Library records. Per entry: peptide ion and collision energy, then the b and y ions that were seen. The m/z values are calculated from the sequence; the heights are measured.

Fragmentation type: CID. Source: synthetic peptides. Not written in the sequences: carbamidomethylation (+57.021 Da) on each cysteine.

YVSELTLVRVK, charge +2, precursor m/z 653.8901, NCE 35
```
246.181 ... 7 = y2
263.139 ... 13 = b2
350.171 ... 4 = b3
402.282 ... 27 = y3
414.787 ... 7 = y7++
479.214 ... 14 = b4
501.351 ... 37 = y4
522.824 ... 100 = y9++
531.303 ... 7 = b9++
572.358 ... 8 = y10++
580.837 ... 3 = b10++
592.298 ... 7 = b5
614.435 ... 30 = y5
693.345 ... 5 = b6
715.482 ... 76 = y6
806.429 ... 4 = b7
828.567 ... 36 = y7
905.498 ... 4 = b8
957.609 ... 12 = y8
1044.641 ... 67 = y9
1061.599 ... 15 = b9
1160.667 ... 18 = b10
```

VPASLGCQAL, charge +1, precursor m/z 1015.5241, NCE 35
```
331.198 ... 2 = y3
355.198 ... 3 = b4
468.282 ... 9 = b5
491.228 ... 3 = y4
525.303 ... 3 = b6
548.250 ... 5 = y5
661.334 ... 13 = y6
685.334 ... 13 = b7
748.366 ... 21 = y7
813.392 ... 51 = b8
819.403 ... 8 = y8
884.429 ... 100 = b9
916.456 ... 25 = y9
```

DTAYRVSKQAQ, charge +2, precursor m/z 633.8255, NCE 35
```
217.082 ... 4 = b2
218.114 ... 10 = y2
288.119 ... 4 = b3
346.172 ... 8 = y3
397.196 ... 4 = b7++
408.738 ... 2 = y7++
451.182 ... 3 = b4
461.243 ... 4 = b8++
474.267 ... 15 = y4
490.270 ... 11 = y8++
525.272 ... 49 = b9++
561.299 ... 82 = y5
576.312 ... 100 = y10++
607.283 ... 35 = b5
660.367 ... 13 = y6
706.352 ... 31 = b6
793.384 ... 46 = b7
816.469 ... 11 = y7
921.479 ... 85 = b8
979.532 ... 8 = y8
1049.537 ... 38 = b9
1050.569 ... 25 = y9
1120.575 ... 27 = b10
```

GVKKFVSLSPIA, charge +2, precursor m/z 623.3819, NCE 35
```
203.139 ... 3 = y2
285.192 ... 2 = b3
300.192 ... 53 = y3
387.224 ... 38 = y4
413.287 ... 5 = b4
430.274 ... 2 = b8++
473.790 ... 3 = b9++
481.289 ... 2 = y9++
500.308 ... 17 = y5
522.316 ... 24 = b10++
545.337 ... 12 = y10++
560.355 ... 11 = b5
578.858 ... 72 = b11++
587.340 ... 22 = y6
594.871 ... 17 = y11++
659.424 ... 49 = b6
686.408 ... 6 = y7
746.456 ... 12 = b7
833.477 ... 5 = y8
859.540 ... 74 = b8
946.572 ... 100 = b9
961.572 ... 12 = y9
1089.667 ... 5 = y10
```

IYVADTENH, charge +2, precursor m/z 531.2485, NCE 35
```
270.120 ... 1 = y2
277.155 ... 55 = b2
376.223 ... 20 = b3
393.175 ... 5 = y7++
399.162 ... 3 = y3
447.260 ... 12 = b4
474.707 ... 19 = y8++
500.210 ... 9 = y4
562.287 ... 4 = b5
615.237 ... 18 = y5
663.335 ... 2 = b6
686.274 ... 50 = y6
785.342 ... 100 = y7
792.377 ... 1 = b7
948.406 ... 4 = y8
```

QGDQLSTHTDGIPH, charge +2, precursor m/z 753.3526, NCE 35
```
253.130 ... 23 = y2
423.235 ... 7 = y4
538.262 ... 7 = y5
539.270 ... 3 = y10++
570.749 ... 2 = b11++
627.291 ... 2 = b12++
639.310 ... 20 = y6
675.818 ... 11 = b13++
689.323 ... 5 = y13++
730.337 ... 11 = b7
776.369 ... 8 = y7
867.396 ... 2 = b8
968.443 ... 6 = b9
1083.470 ... 15 = b10
1140.492 ... 3 = b11
1253.576 ... 100 = b12
1350.628 ... 3 = b13
```

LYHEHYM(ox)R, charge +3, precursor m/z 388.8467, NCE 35
```
243.112 ... 3 = y3++
277.155 ... 12 = b2
311.642 ... 2 = y4++
322.154 ... 2 = y2
340.661 ... 14 = b5++
376.163 ... 10 = y5++
414.214 ... 5 = b3
422.193 ... 2 = b6++
444.693 ... 100 = y6++
485.218 ... 10 = y3
495.711 ... 1 = b7++
526.224 ... 50 = y7++
543.256 ... 1 = b4
622.277 ... 6 = y4
751.319 ... 3 = y5
```

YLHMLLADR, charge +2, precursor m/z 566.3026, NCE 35
```
175.119 ... 3 = y1
277.155 ... 2 = b2
290.146 ... 2 = y2
361.183 ... 8 = y3
414.214 ... 20 = b3
428.229 ... 100 = y7++
474.267 ... 15 = y4
479.247 ... 1 = b8++
484.771 ... 8 = y8++
545.254 ... 10 = b4
587.351 ... 22 = y5
658.338 ... 10 = b5
718.392 ... 34 = y6
771.422 ... 7 = b6
842.459 ... 3 = b7
855.451 ... 17 = y7
957.486 ... 5 = b8
```

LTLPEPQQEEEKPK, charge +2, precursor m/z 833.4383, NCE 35
```
244.166 ... 2 = y2
372.261 ... 4 = y3
501.303 ... 3 = y4
554.318 ... 3 = b5
556.783 ... 26 = y9++
621.304 ... 1 = y10++
630.346 ... 3 = y5
669.830 ... 100 = y11++
726.372 ... 34 = y12++
759.388 ... 3 = y6
760.386 ... 2 = b13++
776.896 ... 5 = y13++
779.430 ... 2 = b7
887.447 ... 3 = y7
1112.558 ... 26 = y9
1165.573 ... 2 = b10
1241.601 ... 2 = y10
1294.616 ... 2 = b11
1338.654 ... 19 = y11
1422.711 ... 5 = b12
```

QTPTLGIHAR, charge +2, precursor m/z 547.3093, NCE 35
```
230.114 ... 18 = b2
383.215 ... 18 = y3
424.735 ... 27 = b8++
432.756 ... 64 = y8++
553.320 ... 18 = y5
848.462 ... 9 = b8
864.505 ... 100 = y8
```

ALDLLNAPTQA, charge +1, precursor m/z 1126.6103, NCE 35
```
413.239 ... 2 = b4
416.214 ... 30 = y4
487.251 ... 17 = y5
526.324 ... 2 = b5
601.294 ... 15 = y6
640.366 ... 3 = b6
711.404 ... 100 = b7
714.378 ... 8 = y7
808.456 ... 2 = b8
827.462 ... 5 = y8
909.504 ... 7 = b9
942.489 ... 4 = y9
1037.563 ... 61 = b10
```